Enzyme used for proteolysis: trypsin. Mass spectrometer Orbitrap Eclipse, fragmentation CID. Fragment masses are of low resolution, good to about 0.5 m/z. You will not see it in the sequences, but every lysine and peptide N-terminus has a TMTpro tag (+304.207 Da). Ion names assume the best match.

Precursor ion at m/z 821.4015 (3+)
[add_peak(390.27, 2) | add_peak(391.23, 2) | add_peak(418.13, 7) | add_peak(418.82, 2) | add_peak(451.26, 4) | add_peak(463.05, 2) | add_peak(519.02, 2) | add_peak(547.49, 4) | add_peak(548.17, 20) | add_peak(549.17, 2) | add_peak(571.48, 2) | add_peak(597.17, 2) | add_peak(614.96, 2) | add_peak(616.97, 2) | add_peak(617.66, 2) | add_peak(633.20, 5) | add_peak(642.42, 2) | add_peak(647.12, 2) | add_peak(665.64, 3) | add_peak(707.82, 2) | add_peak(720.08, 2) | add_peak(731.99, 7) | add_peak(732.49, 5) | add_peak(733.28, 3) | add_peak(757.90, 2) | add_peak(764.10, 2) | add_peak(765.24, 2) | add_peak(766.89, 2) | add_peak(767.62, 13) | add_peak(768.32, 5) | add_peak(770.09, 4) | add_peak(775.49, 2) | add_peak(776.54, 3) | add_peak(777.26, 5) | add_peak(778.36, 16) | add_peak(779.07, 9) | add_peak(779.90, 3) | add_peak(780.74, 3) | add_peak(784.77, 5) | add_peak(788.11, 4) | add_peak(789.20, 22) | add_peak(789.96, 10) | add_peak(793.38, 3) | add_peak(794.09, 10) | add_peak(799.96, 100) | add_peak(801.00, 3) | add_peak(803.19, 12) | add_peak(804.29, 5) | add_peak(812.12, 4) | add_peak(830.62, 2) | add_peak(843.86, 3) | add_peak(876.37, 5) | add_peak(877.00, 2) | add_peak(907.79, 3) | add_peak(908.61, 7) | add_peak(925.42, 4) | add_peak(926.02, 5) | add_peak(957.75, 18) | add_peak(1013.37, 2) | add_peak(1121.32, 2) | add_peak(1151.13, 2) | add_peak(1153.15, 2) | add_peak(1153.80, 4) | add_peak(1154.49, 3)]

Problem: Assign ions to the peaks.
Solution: 451.26 -> y1, 548.17 -> y2, 776.54 -> y4, 803.19 -> y10²⁺, 876.37 -> y11²⁺, 779.07 -> b10²⁺, 843.86 -> b11²⁺, 908.61 -> b12²⁺, 957.75 -> b13²⁺, 794.09 -> y10-H2O²⁺, 549.17 -> y2 iso1

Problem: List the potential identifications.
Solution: GTFTM[Oxidation]HM[Oxidation]DHYEEVPK
Estimated probability: 99%

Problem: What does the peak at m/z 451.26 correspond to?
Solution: m/z: 451.26 | Ion: y1 | Description: the last residue (K), charge 1+